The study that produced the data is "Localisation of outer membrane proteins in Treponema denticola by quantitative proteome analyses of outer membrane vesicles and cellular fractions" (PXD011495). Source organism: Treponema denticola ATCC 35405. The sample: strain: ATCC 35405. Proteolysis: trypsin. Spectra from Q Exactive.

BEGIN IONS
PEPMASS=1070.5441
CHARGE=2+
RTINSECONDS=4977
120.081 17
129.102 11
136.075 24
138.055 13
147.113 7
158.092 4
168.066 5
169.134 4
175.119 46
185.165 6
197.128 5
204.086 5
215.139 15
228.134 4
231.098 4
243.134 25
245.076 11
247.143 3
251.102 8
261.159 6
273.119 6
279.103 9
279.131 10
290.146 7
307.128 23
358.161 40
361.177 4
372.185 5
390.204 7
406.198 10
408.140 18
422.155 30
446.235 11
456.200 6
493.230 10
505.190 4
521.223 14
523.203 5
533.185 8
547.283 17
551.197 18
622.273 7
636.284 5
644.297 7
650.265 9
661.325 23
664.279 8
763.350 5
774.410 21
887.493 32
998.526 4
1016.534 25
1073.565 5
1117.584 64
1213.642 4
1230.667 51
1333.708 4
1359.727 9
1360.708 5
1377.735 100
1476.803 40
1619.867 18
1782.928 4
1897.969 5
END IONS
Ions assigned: y_1 +R 175.119 | y_2 +D 290.146 | y_4 +GV 446.235 | y_5 +T 547.283 | y_6 +N 661.325 | y_7 +L 774.410 | y_8 +L 887.493 | y_9 +E 1016.534 | y_10 +T 1117.584 | y_11 +L 1230.667 | y_12 +F 1377.735 | y_13 +V 1476.803 | y_14 +E[Methyl] 1619.867 | y_15 +Y 1782.928 | b_2 +IE 243.134 | b_3 +D 358.161 | b_4 +Y 521.223 | b_5 +E[Methyl] 664.279 | b_6 +V 763.350 | y_1-NH3 158.092 | y_2-NH3 273.119 | y_3-NH3 372.185 | y_6-NH3 644.297 | y_9-H2O 998.526 | y_11-NH3 1213.642 | y_12-H2O 1359.727 | y_12-NH3 1360.708 | a_2 215.139 | a_4 493.230 | a_5 636.284 | internal-LN 228.134 | internal-TE 231.098 | internal-ED 245.076 | internal-VF 247.143 | internal-FL 261.159 | internal-YE[Methyl] 307.128 | internal-E[Methyl]VF 390.204 | internal-YE[Methyl]V 406.198 | internal-EDY 408.140 | internal-DYE[Methyl] 422.155 | internal-EDYE[Methyl] 551.197 | imm(F) 120.081 | imm(Y) 136.075
Match: IEDYE[Methyl]VFLTELLNTGVDR
Confidence in the match: 0.90
Competing matches: none found
Mods: methylation on E5 | Precursor error: +0.0 ppm | Matched intensity: 85% | Bonds covered: 15 of 17 | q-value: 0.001 | Source protein: Lipoprotein, putative (TDE_1584, Q73MC5) | Protein positions: 128-145 | Measured neutral mass: 2139.074 Da | Order not fixed by the main ion series: I1-E2, G15-V16